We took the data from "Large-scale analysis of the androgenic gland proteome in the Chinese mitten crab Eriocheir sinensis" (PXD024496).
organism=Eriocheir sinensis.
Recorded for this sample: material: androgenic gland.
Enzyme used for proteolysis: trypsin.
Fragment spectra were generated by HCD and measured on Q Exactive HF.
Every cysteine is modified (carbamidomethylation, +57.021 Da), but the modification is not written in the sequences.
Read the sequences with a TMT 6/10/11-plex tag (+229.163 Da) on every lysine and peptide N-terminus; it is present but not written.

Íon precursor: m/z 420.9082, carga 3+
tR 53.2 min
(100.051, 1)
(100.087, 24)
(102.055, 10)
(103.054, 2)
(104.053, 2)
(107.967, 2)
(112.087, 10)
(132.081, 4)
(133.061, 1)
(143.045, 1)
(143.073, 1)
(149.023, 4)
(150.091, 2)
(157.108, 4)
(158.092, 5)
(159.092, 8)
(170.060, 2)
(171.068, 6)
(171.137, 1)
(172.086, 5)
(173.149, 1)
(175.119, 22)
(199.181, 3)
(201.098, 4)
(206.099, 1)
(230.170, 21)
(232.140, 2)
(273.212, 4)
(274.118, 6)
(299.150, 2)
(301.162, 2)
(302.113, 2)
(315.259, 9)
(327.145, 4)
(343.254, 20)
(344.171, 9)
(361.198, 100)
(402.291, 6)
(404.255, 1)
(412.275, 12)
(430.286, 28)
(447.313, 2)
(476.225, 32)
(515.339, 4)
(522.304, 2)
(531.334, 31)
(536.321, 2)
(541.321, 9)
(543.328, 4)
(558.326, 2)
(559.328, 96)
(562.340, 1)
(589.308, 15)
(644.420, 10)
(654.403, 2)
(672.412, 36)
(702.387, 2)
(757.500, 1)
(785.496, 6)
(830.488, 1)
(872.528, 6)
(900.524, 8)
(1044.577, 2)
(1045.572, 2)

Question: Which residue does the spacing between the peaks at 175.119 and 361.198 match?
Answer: For a gap of 186.079, the match is tryptophan (W), with residue mass 186.079.

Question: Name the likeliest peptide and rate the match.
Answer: LSELLDWR
Conf.: firm, 99%
Other contenders: none found

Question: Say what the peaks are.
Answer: 175.119 (y1); 361.198 (y2); 476.225 (y3); 589.308 (y4); 702.387 (y5); 343.254 (b1); 430.286 (b2); 559.328 (b3); 672.412 (b4); 785.496 (b5); 900.524 (b6); 157.108 (y1-H2O); 158.092 (y1-NH3); 344.171 (y2-NH3); 412.275 (b2-H2O); 541.321 (b3-H2O); 654.403 (b4-H2O); 315.259 (a1); 402.291 (a2); 531.334 (a3); 644.420 (a4); 757.500 (a5); 872.528 (a6); 274.118 (internal DW-CO); 302.113 (internal DW); 102.055 (imm E); 112.087 (imm R-NH3); 159.092 (imm W); 230.170 (tag ion)

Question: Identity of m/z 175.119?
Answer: m/z 175.119, ion y1, the last residue (R), charge 1+.